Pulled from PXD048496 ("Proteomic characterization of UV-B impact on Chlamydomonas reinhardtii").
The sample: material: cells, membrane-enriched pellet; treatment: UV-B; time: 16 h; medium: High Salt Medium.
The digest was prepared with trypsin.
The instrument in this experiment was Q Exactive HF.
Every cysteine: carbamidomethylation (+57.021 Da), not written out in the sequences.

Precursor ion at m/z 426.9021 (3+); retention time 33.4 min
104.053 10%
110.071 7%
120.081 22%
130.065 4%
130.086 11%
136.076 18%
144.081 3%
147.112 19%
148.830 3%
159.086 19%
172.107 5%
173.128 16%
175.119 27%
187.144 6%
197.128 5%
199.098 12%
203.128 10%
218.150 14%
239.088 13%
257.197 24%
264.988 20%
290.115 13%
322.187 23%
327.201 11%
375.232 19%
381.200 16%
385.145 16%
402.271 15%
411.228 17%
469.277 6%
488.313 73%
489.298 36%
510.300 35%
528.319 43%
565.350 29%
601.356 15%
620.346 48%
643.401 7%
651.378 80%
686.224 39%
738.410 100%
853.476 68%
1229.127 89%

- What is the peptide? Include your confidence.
  KGVAATMMSALAK, probability 99%

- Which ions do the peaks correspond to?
  y1 +K (147.112), y2 +A (218.150), y4 +AL (402.271), y5 +S (489.298), y6 +M (620.346), b6 (528.319), y1-NH3 (130.086), b6-H2O (510.300), a3 (257.197), MSA internal (290.115), imm M (104.053)

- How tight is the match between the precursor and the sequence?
  A theoretical m/z of 426.9018 puts the error at +0.7 ppm.

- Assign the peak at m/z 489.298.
  The ion observed at m/z 489.298 is y5. It represents the last 5 residues (SALAK), charge 1+.

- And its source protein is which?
  ACT domain-containing protein (CHLRE_18g749447v5, A0A2K3CNJ5), residues 510 to 522.

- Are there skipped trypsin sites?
  After K1; 1 in total.